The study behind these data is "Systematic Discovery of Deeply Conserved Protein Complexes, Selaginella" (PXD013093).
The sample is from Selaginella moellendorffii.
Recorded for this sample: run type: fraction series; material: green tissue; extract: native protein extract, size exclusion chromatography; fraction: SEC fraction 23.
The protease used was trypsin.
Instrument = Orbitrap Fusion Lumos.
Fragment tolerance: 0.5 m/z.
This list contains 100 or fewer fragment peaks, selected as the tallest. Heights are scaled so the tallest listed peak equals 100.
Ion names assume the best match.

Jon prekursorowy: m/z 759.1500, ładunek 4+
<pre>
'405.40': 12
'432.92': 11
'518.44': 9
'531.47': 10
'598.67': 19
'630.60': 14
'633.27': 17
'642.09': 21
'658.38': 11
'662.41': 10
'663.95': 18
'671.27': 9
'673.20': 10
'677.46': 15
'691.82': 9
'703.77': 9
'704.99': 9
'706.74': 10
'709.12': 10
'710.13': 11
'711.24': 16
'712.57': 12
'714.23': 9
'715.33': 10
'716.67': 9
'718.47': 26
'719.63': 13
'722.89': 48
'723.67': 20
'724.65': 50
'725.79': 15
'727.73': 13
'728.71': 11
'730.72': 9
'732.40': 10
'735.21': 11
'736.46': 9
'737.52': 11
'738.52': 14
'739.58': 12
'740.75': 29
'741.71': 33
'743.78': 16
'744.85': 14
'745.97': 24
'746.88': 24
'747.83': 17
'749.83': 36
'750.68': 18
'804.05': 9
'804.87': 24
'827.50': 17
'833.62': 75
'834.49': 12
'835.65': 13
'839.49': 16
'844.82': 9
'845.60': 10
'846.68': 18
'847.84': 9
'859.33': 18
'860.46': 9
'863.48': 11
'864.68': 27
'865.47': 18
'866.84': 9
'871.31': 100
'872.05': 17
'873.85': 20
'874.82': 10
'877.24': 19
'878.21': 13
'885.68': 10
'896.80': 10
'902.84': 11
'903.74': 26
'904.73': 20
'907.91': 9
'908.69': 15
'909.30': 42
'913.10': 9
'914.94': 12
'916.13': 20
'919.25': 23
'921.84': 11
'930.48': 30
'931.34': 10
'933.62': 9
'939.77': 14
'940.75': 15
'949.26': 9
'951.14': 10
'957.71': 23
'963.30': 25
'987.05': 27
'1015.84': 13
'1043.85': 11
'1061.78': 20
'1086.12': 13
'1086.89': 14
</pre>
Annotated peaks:
863.48  y17++
518.44  b5+
930.48  b18++
Call: GAYILSDNSSGN(deam)KPDLILIGTGSEVEIAAK, 45%; GAYILSDN(deam)SSGNKPDLILIGTGSEVEIAAK, 35%; GAYILSDNSSGNKPDLILIGTGSEVEIAAK selected as M+1, 10%
Precursor neutral mass: 3032.571 Da